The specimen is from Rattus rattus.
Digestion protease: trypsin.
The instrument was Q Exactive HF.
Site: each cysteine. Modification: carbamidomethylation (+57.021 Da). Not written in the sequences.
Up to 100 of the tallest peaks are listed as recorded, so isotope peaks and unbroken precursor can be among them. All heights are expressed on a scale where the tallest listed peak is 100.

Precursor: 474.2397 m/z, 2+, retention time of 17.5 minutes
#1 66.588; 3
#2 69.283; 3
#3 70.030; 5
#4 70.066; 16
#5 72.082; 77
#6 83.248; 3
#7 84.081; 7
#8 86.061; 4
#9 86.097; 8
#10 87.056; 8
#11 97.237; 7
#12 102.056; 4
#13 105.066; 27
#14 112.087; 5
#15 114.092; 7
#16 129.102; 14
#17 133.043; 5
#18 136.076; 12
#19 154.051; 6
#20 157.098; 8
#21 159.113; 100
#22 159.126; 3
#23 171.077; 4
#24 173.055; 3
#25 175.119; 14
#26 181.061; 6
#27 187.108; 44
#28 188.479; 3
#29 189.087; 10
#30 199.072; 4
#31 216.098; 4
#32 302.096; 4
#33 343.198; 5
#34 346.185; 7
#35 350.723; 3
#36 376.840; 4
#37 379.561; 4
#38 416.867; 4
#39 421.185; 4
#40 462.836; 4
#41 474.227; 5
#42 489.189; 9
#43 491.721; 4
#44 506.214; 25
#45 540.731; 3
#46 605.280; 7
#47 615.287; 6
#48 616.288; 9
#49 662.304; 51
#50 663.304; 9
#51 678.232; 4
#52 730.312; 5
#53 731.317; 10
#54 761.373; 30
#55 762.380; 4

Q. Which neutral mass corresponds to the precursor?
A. With 1.00728 as the proton mass, (m/z − 1.00728) × 2 = 946.465 Da.

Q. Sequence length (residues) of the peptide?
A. 9 residues.

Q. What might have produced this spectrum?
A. SVVGVCGNR (prob. 99%)

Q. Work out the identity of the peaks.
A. 72.082 imm(V), 87.056 imm(N), 112.087 imm(R-NH3), 129.102 int VG-CO, 133.043 imm(C(cam)), 157.098 int VG, 159.113 a2, 175.119 y1, 187.108 b2, 343.198 b4, 346.185 y3, 489.189 y4-NH3, 506.214 y4, 605.280 y5, 662.304 y6, 663.304 y6 M+1, 761.373 y7, 762.380 y7 M+1

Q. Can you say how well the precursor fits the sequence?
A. The error is -0.6 ppm relative to the theoretical m/z of 474.2400.

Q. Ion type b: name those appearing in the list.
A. b2 and b4.

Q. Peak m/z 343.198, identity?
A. The m/z 343.198 peak is b4, meaning the first 4 residues (SVVG), charge 1+.

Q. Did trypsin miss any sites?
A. Missed sites: 0.